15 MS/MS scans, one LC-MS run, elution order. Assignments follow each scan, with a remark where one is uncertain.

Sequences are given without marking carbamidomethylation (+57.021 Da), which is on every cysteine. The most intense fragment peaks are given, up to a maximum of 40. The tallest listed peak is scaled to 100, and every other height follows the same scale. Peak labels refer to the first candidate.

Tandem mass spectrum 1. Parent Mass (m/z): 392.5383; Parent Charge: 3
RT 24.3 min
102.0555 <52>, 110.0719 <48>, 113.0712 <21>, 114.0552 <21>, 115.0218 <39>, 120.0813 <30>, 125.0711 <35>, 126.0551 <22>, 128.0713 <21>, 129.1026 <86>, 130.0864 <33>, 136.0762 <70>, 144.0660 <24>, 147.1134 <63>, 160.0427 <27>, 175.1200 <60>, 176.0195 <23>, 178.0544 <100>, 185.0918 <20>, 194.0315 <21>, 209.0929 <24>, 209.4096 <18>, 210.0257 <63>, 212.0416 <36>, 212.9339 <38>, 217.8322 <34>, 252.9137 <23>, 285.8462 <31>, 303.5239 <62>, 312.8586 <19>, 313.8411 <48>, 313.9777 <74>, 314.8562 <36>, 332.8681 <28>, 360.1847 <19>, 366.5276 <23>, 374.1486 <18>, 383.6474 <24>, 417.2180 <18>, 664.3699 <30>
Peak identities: -
Leading candidate: not identified
Measured neutral mass: 1174.593 Da

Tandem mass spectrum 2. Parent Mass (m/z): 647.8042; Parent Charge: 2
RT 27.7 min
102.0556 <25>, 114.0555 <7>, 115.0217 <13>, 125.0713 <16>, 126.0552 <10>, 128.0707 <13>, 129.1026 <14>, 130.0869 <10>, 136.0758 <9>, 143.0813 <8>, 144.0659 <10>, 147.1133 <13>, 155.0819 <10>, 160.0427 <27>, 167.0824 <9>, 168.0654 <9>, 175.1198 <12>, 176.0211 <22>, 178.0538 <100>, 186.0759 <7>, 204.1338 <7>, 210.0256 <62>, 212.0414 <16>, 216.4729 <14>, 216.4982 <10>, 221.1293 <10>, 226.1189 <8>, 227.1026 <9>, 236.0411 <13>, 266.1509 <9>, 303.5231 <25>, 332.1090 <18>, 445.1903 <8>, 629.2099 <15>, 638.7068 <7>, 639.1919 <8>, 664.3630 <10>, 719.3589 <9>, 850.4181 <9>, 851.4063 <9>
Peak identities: y1 +K = 147.1133; y2 +G = 204.1338; y7 = 719.3589; y8 +M = 850.4181; b3 +TDD = 332.1090; b4 +L = 445.1903; y1-H2O = 129.1026; y1-NH3 = 130.0869
Leading candidate: TDDLMNTDGKGK [0.85]
PTMs: none | Precursor error: +5.2 ppm | Cleavages seen: 5 of 11 | From protein: 6-phosphogluconate dehydrogenase, decarboxylating (gndA, A0ABT6TKZ3) | Measured neutral mass: 1293.594 Da

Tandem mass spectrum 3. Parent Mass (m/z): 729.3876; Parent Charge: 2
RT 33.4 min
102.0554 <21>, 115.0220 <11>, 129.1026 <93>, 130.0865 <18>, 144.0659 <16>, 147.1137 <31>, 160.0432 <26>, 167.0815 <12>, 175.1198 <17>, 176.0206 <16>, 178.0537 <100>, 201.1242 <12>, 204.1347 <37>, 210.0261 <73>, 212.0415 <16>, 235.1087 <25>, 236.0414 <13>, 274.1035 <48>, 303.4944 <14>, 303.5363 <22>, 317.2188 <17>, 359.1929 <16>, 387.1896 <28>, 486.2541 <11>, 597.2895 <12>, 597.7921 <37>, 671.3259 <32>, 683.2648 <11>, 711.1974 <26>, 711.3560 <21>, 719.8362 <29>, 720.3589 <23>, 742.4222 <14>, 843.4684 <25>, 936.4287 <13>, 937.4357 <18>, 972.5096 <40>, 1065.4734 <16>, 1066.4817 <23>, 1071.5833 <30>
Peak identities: y1 +K = 147.1137; y7 = 742.4222; y8 +T = 843.4684; y9 +E = 972.5096; y10 +V = 1071.5833; b4 = 387.1896; b5 +V = 486.2541; y1-H2O = 129.1026; y1-NH3 = 130.0865; b6-H2O = 597.2895; a4 = 359.1929; Imm-E = 102.0554
Leading candidate: SAEVVETGVRPGEK [0.90]
PTMs: none | Precursor error: +5.8 ppm | Cleavages seen: 5 of 13 | From protein: SDR family NAD(P)-dependent oxidoreductase (KB449_05485, A0ABT6TC39) | Measured neutral mass: 1456.761 Da

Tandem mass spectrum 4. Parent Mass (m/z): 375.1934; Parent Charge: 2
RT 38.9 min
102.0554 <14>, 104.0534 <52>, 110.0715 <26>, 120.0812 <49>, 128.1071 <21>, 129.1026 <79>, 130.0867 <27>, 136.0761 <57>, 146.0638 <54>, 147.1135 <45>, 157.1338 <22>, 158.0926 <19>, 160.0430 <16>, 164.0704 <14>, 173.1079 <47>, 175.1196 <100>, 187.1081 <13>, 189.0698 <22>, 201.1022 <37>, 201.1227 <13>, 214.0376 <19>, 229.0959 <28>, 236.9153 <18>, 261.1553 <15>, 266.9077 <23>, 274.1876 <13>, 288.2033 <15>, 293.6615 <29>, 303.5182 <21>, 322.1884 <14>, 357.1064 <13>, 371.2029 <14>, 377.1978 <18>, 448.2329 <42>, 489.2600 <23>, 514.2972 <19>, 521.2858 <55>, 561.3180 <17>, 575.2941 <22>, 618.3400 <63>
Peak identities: y1 +R = 175.1196; y3 +AM = 377.1978; y4 +A = 448.2329; y5 +L = 561.3180; y6 +G = 618.3400; b2 +MG = 189.0698; y1-NH3 = 158.0926; Imm-M = 104.0534
Leading candidate: MGLAAMR [0.90]
PTMs: none | Precursor error: -0.2 ppm | Cleavages seen: 5 of 6 | From protein: Beta-N-acetylhexosaminidase (nagZ, A0ABT6TIG8) | Measured neutral mass: 748.372 Da

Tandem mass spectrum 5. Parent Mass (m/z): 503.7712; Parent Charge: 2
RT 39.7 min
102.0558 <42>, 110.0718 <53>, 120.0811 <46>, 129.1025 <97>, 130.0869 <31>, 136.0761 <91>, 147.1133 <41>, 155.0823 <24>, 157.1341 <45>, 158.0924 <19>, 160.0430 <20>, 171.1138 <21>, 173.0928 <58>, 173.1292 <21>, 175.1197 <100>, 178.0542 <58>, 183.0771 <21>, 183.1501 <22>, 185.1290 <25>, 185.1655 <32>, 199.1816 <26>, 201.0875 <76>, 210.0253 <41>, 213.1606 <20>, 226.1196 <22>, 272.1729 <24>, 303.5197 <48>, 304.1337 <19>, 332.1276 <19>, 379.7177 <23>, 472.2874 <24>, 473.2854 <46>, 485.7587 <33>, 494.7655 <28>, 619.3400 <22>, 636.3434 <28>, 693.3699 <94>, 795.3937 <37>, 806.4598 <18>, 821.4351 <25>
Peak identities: y1 +R = 175.1197; y4 +ALN = 473.2854; y5 +Y = 636.3434; y6 +G = 693.3699; y7 +I = 806.4598; b2 +EA = 201.0875; y1-NH3 = 158.0924; b2-H2O = 183.0771; a1 = 102.0558; a2 = 173.0928; parent-H2O(2+) = 494.7655; internal-AI-CO = 157.1341; internal-IG = 171.1138; internal-AI = 185.1290; Imm-Y = 136.0761
Leading candidate: EAIGYALNR [0.99]
PTMs: none | Precursor error: +3.5 ppm | Cleavages seen: 5 of 8 | From protein: ABC transporter substrate-binding protein (KB449_02780, A0ABT6TAJ9) | Measured neutral mass: 1005.528 Da

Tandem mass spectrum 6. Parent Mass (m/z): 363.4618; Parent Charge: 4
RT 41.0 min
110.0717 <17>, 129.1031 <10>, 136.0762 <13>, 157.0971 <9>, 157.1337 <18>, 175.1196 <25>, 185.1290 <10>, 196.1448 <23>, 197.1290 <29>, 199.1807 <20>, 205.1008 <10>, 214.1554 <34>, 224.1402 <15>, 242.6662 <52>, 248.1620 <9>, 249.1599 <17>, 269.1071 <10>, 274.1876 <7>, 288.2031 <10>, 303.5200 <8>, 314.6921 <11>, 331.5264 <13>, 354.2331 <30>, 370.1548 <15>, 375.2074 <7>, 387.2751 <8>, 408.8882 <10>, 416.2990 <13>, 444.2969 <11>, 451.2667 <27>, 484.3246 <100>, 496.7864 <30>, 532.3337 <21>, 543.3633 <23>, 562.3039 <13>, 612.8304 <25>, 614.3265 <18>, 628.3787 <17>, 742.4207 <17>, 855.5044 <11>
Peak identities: y1 +R = 175.1196; y2 +I = 288.2031; y3 +K = 416.2990; y5 +PD = 628.3787; y5(2+) = 314.6921; y6 +N = 742.4207; y7 +I = 855.5044; y8(2+) +H = 496.7864; y8(3+) = 331.5264; y9(2+) +M = 562.3039; y9(3+) = 375.2074; y10(2+) +T = 612.8304; y10(3+) = 408.8882; a2 = 199.1807; internal-TMH = 370.1548; Imm-H = 110.0717
Leading candidate: IITMHINPDKIR [0.99]
PTMs: none | Precursor error: +3.8 ppm | Cleavages seen: 9 of 11 | From protein: Polyribonucleotide nucleotidyltransferase (pnp, A0ABT6TIN8) | Measured neutral mass: 1449.818 Da

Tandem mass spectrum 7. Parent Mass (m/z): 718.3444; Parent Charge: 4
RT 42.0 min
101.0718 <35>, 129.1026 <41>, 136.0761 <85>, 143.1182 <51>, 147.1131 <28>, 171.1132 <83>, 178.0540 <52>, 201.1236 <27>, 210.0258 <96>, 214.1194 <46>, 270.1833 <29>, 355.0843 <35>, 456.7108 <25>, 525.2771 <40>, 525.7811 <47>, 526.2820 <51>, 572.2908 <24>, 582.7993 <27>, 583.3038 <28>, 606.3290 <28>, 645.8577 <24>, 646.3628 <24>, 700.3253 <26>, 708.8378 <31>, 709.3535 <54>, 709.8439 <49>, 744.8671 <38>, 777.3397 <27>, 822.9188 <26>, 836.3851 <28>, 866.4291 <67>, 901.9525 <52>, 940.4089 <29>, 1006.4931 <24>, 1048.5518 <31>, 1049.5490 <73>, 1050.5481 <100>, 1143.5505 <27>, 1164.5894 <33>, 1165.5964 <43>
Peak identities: y1 +K = 147.1131; y5 = 606.3290; y17(2+) = 901.9525; b2 +LS = 201.1236; b7 = 777.3397; b8 +Y = 940.4089; y1-H2O = 129.1026; Imm-Q = 101.0718; Imm-Y = 136.0761
Leading candidate: LSDKMDSYQGSGVMTLHTGQQPQAYK [0.60]
Measured neutral mass: 2869.348 Da

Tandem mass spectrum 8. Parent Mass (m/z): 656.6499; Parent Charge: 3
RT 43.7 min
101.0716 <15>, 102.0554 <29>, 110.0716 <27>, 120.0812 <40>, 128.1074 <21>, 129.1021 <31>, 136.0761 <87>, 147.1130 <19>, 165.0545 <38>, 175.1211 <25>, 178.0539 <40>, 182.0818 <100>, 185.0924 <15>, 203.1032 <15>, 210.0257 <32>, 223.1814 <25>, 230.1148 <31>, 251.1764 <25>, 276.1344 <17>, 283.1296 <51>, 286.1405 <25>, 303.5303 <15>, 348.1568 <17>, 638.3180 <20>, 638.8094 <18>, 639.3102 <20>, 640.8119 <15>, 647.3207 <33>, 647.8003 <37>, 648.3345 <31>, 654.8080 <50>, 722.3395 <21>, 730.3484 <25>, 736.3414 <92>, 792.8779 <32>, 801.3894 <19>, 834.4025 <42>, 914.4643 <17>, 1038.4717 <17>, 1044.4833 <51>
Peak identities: y1 +Y = 182.0818; y2 +T = 283.1296; b2 +TQ = 230.1148; b10(2+) = 654.8080; b11(2+) +Y = 736.3414; b12(2+) +L = 792.8779; b13-H2O(2+) = 834.4025; Imm-Q = 101.0716; Imm-E = 102.0554; Imm-H = 110.0716; Imm-Y = 136.0761
Leading candidate: TQVHQWERDQYLTTY [0.90]
PTMs: none | Precursor error: +5.3 ppm | Cleavages seen: 6 of 14 | From protein: Glutamine synthetase (glnA, A0ABT6TFL8) | Measured neutral mass: 1966.928 Da

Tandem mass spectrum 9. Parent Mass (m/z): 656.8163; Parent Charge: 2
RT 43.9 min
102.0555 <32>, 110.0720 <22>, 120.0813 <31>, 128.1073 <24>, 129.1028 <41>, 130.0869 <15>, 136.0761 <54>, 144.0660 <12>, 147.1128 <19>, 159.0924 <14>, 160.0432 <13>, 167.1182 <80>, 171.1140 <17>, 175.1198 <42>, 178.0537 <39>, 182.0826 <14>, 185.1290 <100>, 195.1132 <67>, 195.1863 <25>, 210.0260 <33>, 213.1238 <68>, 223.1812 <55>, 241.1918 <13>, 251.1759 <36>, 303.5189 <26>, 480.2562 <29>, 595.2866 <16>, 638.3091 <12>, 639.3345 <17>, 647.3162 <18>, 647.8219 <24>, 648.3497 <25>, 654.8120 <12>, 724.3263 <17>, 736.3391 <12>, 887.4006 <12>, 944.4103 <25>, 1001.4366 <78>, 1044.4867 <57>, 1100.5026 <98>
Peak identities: -
Leading candidate: not identified
Measured neutral mass: 1311.618 Da

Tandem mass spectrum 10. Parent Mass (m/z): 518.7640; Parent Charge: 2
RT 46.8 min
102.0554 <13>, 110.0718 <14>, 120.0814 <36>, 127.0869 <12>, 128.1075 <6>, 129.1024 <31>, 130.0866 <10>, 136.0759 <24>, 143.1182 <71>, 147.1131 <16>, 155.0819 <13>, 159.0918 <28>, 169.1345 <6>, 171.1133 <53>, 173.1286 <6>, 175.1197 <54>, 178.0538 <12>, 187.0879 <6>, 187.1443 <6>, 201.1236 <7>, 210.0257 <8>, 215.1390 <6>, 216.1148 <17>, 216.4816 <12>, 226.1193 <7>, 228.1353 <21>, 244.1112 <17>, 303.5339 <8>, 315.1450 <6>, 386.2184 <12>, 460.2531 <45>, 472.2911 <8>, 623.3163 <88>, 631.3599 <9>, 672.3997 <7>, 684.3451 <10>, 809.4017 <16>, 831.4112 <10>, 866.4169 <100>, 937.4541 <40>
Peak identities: y1 +R = 175.1197; y4 +GLD = 460.2531; y5 +Y = 623.3163; y6 +W = 809.4017; y7 +G = 866.4169; y8 +A = 937.4541; b2 +VA = 171.1133; b3 +G = 228.1353; a2 = 143.1182; internal-GW-CO = 216.1148; internal-GW = 244.1112; internal-AGW = 315.1450; Imm-Y = 136.0759; Imm-W = 159.0918
Leading candidate: VAGWYGLDR [0.99]
PTMs: none | Precursor error: -0.3 ppm | Cleavages seen: 6 of 8 | From protein: Thiosulfate dehydrogenase [quinone] large subunit (DFP98_1674, A0A3D9HQ77) | Measured neutral mass: 1035.513 Da

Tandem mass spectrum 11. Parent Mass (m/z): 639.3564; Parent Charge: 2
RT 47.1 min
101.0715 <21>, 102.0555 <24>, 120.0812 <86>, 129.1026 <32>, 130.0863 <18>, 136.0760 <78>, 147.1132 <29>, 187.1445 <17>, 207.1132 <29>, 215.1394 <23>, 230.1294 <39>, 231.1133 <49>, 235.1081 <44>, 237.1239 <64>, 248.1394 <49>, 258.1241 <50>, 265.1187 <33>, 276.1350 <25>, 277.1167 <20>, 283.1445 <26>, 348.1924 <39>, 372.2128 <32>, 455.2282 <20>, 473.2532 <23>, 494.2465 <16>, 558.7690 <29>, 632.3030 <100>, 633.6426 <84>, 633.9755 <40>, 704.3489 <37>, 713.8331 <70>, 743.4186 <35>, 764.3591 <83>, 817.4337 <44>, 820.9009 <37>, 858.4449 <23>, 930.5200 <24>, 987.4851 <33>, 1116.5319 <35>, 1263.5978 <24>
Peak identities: y5 = 704.3489; y6 +I = 817.4337; y7 +I = 930.5200; b2 +SF = 235.1081; b3 +L = 348.1924; a2 = 207.1132; Imm-Q = 101.0715; Imm-F = 120.0812; Imm-Y = 136.0760
Leading candidate: SFLIITHYQR [0.90]
PTMs: none | Precursor error: +4.3 ppm | Cleavages seen: 4 of 9 | From protein: Fe-S cluster assembly ATPase SufC (sufC, A0ABT6TFQ2) | Measured neutral mass: 1276.698 Da

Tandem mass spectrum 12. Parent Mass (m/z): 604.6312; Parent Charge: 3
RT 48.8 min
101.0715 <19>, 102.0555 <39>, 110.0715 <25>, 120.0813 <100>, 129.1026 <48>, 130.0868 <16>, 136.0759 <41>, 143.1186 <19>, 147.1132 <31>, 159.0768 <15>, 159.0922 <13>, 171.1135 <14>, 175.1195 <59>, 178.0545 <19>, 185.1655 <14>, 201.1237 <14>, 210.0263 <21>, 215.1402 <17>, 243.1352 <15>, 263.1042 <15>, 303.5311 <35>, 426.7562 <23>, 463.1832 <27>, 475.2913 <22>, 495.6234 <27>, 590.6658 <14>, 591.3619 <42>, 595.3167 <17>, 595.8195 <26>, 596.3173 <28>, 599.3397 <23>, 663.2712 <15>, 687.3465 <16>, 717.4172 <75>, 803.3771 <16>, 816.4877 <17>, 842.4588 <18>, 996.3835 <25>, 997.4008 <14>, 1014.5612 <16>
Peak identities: y1 +K = 147.1132; y4 +TNL = 475.2913; y6 +IE = 717.4172; y7 +V = 816.4877; b5 = 663.2712; b7(2+) +FD = 463.1832; b8 +A = 996.3835; y1-H2O = 129.1026; y1-NH3 = 130.0868; Imm-E = 102.0555; Imm-F = 120.0813
Leading candidate: M(ox)KEEEFDAVIETNLK [0.90]
PTMs: oxidation on M1 | Precursor error: +3.2 ppm | Cleavages seen: 6 of 14 | From protein: 3-oxoacyl-[acyl-carrier-protein] reductase (fabG, A0ABT6THG8) | Measured neutral mass: 1810.872 Da

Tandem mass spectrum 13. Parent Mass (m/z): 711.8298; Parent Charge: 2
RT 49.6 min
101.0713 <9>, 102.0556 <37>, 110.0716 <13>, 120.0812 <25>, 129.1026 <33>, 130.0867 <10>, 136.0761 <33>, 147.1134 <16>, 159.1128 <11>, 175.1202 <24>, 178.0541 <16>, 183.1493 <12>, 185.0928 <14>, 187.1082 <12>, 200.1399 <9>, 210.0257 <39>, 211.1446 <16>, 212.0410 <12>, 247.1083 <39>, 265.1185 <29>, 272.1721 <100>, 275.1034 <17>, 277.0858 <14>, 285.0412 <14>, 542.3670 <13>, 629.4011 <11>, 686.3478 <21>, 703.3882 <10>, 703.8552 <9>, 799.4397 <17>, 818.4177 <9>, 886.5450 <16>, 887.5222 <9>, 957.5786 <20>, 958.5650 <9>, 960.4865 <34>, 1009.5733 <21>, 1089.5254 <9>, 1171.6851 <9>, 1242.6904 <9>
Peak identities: y1 +R = 175.1202; y8 = 960.4865; y9 +E = 1089.5254; b2 +SV = 187.1082; a2 = 159.1128; Imm-E = 102.0556
Leading candidate: SVM(ox)EPLMELSDR [0.90]
PTMs: oxidation on M3 | Precursor error: -5.6 ppm | Cleavages seen: 4 of 11 | From protein: Anti-sigma factor antagonist (KB449_21720, A0ABT6TLI0) | Measured neutral mass: 1421.645 Da

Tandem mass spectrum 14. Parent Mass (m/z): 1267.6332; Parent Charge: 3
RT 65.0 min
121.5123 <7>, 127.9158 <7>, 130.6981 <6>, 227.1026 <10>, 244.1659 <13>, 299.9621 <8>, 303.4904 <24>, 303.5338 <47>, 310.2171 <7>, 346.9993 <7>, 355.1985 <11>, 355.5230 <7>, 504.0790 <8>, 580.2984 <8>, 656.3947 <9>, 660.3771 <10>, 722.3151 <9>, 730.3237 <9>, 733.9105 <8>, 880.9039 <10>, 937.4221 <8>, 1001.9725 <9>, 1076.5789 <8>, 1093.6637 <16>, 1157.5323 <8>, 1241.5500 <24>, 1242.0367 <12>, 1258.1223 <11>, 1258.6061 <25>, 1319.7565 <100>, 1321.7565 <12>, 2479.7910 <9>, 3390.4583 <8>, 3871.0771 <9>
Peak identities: y2 +PK = 244.1659; y6 = 656.3947; y10 = 1093.6637; y12 +PE = 1319.7565; y12(2+) = 660.3771; y13(2+) +F = 733.9105; b16(2+) = 880.9039; b18(2+) +LE = 1001.9725; b22(2+) = 1241.5500; y3-H2O = 355.1985; internal-PE = 227.1026
Leading candidate: DTTTGDTLCDEKNPVILESMNFPEPVIQLAVEPK [0.60]
Measured neutral mass: 3799.878 Da

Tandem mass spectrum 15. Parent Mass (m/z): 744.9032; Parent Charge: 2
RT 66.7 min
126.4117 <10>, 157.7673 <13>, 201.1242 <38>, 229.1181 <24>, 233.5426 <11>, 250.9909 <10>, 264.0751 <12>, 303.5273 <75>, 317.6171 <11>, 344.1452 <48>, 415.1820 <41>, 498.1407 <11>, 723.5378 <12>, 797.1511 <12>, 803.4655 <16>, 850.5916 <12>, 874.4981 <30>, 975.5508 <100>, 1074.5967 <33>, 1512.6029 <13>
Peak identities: y7 = 803.4655; y8 +A = 874.4981; y9 +T = 975.5508; b2 +DI = 229.1181; b3 +D = 344.1452; b4 +A = 415.1820; a2 = 201.1242
Leading candidate: DIDAVTADISSLLR [0.90]
PTMs: none | Precursor error: +5.8 ppm | Cleavages seen: 6 of 13 | From protein: Adenylate kinase (adk, A0ABT6TA35) | Measured neutral mass: 1487.792 Da

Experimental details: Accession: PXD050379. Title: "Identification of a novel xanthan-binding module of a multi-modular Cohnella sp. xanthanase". This one is from Cohnella sp. Conditions of this sample: strain: 56 VKM B-36720; genome: JAZDQE000000000; material: culture supernatant (secretome); extract: in-gel tryptic digest. The proteins had been digested by trypsin. The mass spectrometer used was Q Exactive HF, with HCD as the fragmentation method.